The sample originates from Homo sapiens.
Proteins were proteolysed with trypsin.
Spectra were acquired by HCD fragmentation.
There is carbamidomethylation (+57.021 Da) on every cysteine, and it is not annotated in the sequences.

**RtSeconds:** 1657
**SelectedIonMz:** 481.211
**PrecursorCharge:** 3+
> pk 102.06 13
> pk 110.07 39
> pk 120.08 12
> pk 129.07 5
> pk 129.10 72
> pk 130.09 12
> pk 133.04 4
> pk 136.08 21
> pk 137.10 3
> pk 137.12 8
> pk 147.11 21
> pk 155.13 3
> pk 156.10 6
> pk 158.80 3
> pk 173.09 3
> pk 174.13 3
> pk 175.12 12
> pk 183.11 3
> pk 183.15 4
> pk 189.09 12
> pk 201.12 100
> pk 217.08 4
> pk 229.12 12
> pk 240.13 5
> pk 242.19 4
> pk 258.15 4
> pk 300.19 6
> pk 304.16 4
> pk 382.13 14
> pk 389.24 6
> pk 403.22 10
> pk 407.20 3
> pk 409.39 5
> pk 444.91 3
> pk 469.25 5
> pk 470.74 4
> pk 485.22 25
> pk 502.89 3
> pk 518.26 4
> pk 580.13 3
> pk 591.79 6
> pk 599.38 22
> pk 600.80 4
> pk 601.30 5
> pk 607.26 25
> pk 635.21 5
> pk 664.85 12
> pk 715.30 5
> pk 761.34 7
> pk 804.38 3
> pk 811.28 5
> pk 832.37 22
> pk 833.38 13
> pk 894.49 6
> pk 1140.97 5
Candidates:
  N(+0.98)IDEHANEDVER (very high)
Chemical formula: C57H88N18O26 | Matched intensity: 44% | Backbone bonds with an ion: 7 of 11 | Organism: Homo sapiens | Order taken from the database: N1-I2, D3-E4, N7-E8, D9-V10
Interpreted peaks:
- y1, 175.12
- y2, 304.16
- y4, 518.26
- y6, 761.34
- y7, 832.37
- y8^2, 485.22
- y10^2, 607.26
- b2, 229.12
- a2, 201.12
- internal-DEH, 382.13
- imm(E), 102.06
- imm(H), 110.07